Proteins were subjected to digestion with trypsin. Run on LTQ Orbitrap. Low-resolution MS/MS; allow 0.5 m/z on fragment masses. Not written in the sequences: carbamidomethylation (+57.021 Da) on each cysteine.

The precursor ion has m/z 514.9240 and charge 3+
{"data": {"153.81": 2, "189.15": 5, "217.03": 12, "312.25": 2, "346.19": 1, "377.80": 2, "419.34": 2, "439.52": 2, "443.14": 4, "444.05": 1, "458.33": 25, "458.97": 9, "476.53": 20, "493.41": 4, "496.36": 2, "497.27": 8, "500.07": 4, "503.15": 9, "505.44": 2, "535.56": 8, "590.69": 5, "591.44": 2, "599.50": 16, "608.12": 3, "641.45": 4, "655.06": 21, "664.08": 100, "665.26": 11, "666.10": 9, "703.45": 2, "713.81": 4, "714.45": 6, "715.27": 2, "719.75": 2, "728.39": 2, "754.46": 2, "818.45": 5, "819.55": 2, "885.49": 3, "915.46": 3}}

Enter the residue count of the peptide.
The peptide has 13 residues.

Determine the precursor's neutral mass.
M = (m/z − 1.00728) × 3 = 1541.750 Da.

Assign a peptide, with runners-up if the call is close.
SEEQAIMIESLHR (very high, 99%)

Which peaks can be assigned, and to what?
{"y5": 641.45, "y6 +I": 754.46, "y7 +M": 885.49, "y8++ +I": 500.07, "y9++ +A": 535.56, "y10++ +Q": 599.50, "y11++ +E": 664.08, "b2 +SE": 217.03, "y11-H2O++": 655.06, "a2": 189.15}

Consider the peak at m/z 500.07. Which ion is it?
The peak at m/z 500.07 is y8++: the last 8 residues (IMIESLHR), charge 2+.

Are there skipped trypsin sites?
Count: 0.

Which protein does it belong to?
Uncharacterized protein (OsJ_08332, B9F2X6), residues 618 to 630.